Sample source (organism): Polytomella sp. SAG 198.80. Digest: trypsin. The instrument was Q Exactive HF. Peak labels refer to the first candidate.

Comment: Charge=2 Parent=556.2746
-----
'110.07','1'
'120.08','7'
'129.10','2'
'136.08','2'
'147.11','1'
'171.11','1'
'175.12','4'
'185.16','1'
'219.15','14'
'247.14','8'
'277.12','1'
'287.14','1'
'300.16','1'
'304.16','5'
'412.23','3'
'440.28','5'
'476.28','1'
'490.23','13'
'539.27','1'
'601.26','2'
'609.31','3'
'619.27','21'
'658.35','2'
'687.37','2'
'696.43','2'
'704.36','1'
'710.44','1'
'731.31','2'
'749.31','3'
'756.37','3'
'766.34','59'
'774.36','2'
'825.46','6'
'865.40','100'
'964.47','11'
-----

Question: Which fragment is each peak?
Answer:
865.40  y7
766.34  y6
619.27  y5
219.15  a2
490.23  y4
964.47  y8
247.14  b2
120.08  immonium F
304.16  y2
175.12  y1
749.31  y6-17
601.26  y5-18
277.12  int(FE)
287.14  y2-17

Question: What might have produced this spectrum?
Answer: FVVFEGEER (confidence 0.99)